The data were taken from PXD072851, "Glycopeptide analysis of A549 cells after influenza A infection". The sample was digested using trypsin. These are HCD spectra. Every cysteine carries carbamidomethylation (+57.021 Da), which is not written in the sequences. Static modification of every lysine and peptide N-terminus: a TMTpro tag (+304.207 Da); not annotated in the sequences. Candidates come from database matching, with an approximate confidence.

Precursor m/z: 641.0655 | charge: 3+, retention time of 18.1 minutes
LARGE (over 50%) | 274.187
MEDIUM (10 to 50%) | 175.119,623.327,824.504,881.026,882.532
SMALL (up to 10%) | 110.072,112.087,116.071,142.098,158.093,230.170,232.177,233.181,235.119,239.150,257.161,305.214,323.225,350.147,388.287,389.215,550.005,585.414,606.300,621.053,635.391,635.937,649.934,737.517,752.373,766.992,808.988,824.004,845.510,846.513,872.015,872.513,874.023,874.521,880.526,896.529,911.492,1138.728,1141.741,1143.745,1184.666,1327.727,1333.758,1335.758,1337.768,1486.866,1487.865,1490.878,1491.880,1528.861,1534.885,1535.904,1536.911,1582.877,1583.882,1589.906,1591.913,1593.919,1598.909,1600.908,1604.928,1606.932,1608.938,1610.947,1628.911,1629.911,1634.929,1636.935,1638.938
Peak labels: 175.12 is y1 +R; 274.19 is y2 +V; 389.22 is y3 +D; 623.33 is y5 +PH; 752.37 is y6 +E; 1184.67 is y7 +K; 737.52 is b1 +K; 585.41 is b2++ +K; 649.93 is b3++ +E; 766.99 is b5++ +PH; 824.50 is b6++ +D; 158.09 is y1-NH3; 257.16 is y2-NH3; 606.30 is y5-NH3; 635.39 is parent-NH3+++; 235.12 is internal PH; 350.15 is internal PHD; 110.07 is imm H; 112.09 is imm R-NH3; 305.21 is intact tag
Likeliest peptide: KKEPHDVR
Posterior probability: 0.99
Elemental formula: C67[13C]21H148N18[15N]6O22
Theoretical neutral mass: 1920.1727 Da
Cleavages seen: 6 of 7
Taxon: Homo sapiens
Observed mass: 1920.175 Da
Order not shown by the fragments: P4-H5